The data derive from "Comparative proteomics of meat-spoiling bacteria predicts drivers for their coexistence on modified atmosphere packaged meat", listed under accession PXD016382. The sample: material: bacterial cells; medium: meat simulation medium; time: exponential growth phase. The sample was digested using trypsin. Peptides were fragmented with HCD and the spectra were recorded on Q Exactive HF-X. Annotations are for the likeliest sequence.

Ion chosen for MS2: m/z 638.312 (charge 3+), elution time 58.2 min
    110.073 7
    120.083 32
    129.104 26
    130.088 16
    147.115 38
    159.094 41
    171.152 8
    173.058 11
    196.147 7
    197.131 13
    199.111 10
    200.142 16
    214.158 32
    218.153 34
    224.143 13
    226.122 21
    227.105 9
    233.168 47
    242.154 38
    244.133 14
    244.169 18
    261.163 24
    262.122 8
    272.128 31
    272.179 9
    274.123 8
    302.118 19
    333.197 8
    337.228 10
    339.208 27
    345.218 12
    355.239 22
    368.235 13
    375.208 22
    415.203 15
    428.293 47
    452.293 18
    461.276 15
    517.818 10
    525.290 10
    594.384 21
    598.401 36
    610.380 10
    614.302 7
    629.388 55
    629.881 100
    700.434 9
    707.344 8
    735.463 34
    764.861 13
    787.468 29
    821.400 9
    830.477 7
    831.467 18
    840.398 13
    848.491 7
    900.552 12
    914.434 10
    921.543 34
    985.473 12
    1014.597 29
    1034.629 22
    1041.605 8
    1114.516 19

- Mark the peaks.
  147.115 -> y1+ | 218.153 -> y2+ | 914.434 -> y8+ | 985.473 -> y9+ | 1114.516 -> y10+ | 614.302 -> y11++ | 707.344 -> y12++ | 764.861 -> y13++ | 821.400 -> y14++ | 173.058 -> b2+ | 272.128 -> b3+ | 129.104 -> y1-H2O+ | 130.088 -> y1-NH3+ | 200.142 -> y2-H2O+ | 244.133 -> a3+ | 415.203 -> internal IDW | 110.073 -> immonium H | 159.094 -> immonium W

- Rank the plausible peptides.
  DGVIDWIEASEHDDIAK - near certain
Another precursor seems to contribute: LFNLSLEITPK (2+, m/z 637.88): 244.169 -> y2+ | 261.163 -> b2+ | 345.218 -> y3+ | 375.208 -> b3+ | 700.434 -> y6+ | 787.468 -> y7+ | 900.552 -> y8+ | 1014.597 -> y9+